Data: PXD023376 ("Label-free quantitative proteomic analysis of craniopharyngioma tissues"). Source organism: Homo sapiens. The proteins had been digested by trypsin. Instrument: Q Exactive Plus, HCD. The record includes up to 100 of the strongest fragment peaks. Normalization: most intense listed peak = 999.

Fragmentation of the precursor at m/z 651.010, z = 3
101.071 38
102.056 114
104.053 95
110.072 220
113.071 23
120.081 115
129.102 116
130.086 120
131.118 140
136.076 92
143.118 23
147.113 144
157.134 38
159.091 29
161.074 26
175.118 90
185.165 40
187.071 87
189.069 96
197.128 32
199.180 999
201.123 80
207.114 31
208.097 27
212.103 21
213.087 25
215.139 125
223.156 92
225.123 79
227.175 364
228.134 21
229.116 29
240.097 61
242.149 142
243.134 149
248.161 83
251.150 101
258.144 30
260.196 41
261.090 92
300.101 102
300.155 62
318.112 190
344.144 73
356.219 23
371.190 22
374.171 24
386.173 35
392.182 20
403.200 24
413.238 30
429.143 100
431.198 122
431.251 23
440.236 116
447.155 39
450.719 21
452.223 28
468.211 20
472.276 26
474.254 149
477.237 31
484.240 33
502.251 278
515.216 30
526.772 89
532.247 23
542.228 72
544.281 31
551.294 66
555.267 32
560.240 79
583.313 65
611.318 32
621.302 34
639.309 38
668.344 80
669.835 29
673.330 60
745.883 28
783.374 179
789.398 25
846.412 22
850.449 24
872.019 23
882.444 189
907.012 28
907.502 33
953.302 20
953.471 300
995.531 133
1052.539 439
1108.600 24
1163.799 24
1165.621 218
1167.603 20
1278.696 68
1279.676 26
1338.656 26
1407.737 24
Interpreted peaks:
- 199.180: a(2)
- 1052.539: y(9)
- 227.175: b(2)
- 953.471: y(8)
- 502.251: y(4)
- 110.072: immonium H
- 1165.621: y(10)
- 318.112: int. EGM
- 243.134: int. LE
- 147.113: y(1)
- 215.139: int. LE-CO
- 431.198: int. LEGM
- 130.086: y(1)-NH3
- 129.102: y(1)-H2O
- 102.056: immonium E
- 300.101: int. EGM-H2O
- 189.069: int. GM
- 104.053: immonium M
- 261.090: int. ME
- 526.772: y(9) 2+
- 187.071: int. EG
- 225.123: int. LE-H2O
- 1278.696: y(11)
- 583.313: y(10) 2+
- 300.155: int. LEG
- 673.330: b(6)
- 447.155: int. EGME
- 639.309: y(5)
- 101.071: immonium Q
- 621.302: y(5)-H2O
- 484.240: y(4)-H2O
- 544.281: b(5)
- 477.237: y(8) 2+
- 413.238: b(4)
- 258.144: y(2)-H2O
- 452.223: int. SQVH
- 161.074: int. GM-CO
- 789.398: y(14)-H2O 2+
- 374.171: int. MEL
- 1407.737: y(12)
- 356.219: b(3)
- 228.134: int. QV
Candidate peptides:
* LLEGMELIVSQVHPET(fo)K, tentative
* LLEGMELIVS(fo)QVHPETK, speculative